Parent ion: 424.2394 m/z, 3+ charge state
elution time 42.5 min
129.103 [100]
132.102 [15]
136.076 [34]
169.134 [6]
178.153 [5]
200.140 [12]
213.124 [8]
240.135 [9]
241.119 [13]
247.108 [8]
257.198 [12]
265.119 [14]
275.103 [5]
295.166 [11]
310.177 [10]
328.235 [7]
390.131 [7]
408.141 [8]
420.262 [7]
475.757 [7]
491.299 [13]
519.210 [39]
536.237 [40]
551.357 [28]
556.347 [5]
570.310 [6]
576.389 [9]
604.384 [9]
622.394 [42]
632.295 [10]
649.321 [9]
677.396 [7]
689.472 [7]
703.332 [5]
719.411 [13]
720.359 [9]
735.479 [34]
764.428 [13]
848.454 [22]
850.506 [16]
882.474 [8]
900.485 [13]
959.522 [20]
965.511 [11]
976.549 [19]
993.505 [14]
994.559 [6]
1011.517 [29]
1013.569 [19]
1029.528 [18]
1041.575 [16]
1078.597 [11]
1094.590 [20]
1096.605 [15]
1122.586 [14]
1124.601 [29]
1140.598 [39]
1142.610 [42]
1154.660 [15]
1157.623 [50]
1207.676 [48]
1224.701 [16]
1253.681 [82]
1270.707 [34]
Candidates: {"KEYDLAKKYI": "very high, 99%"}
Calculated monoisotopic mass: 1269.6969 Da
Mass error: -0.4 ppm
Cleavages seen: 9 of 9
Observed mass: 1269.696 Da
Labelled peaks: 132.102 [y1], 136.076 [immonium Y], 240.135 [b2-H2O], 241.119 [b2-NH3], 295.166 [y2], 328.235 [int. AKK], 390.131 [int. EYD-H2O], 408.141 [int. EYD], 420.262 [int. KKY], 491.299 [int. AKKY], 519.210 [b4-NH3], 536.237 [b4], 551.357 [y4], 570.310 [b9^2], 622.394 [y5], 632.295 [b5-NH3], 649.321 [b5], 703.332 [b6-NH3], 720.359 [b6], 735.479 [y6], 848.454 [b7], 850.506 [y7], 959.522 [b8-NH3], 976.549 [b8], 1013.569 [y8], 1122.586 [b9-NH3], 1124.601 [y9-H2O], 1142.610 [y9], 1270.707 [p]

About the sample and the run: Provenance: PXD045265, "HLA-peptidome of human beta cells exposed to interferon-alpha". Origin (species): Homo sapiens. The sample: strain: ECN90 beta-cell line; material: pancreatic beta cells; treatment: interferon-alpha; fraction: even HPLC fractions pool. Note that the peptides were measured with no protease digestion. MS used: Q Exactive HF.